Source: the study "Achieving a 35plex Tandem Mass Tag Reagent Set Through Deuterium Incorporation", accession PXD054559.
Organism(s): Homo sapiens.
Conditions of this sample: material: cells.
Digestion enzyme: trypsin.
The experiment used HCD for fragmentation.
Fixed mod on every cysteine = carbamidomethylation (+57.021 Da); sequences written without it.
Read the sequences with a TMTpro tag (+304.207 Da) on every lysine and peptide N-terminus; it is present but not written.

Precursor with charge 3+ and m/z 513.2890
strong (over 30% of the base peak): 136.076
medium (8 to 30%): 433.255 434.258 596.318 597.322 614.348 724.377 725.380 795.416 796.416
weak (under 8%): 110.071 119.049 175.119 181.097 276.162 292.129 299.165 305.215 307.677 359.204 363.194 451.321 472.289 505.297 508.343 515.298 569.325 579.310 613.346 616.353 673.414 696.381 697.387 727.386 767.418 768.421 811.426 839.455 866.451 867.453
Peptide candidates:
1. EYQAAYGK: high, 99%
Modifications: only the fixed ones; Calculated mass: 1536.8433 Da; Share of listed intensity explained: 70%; Bond coverage: 7 of 7; Source protein: Annexin A3 (ANXA3, P12429); Protein positions: 59-66; Precursor neutral mass: 1536.845 Da
What each peak is: 136.08 (immonium Y); 292.13 (int. YQ); 305.22 (intact tag); 434.26 (b1); 451.32 (y1); 508.34 (y2); 569.33 (a2); 579.31 (b2-H2O); 597.32 (b2); 697.39 (a3); 725.38 (b3); 768.42 (a4); 796.42 (b4); 839.46 (a5); 867.45 (b5)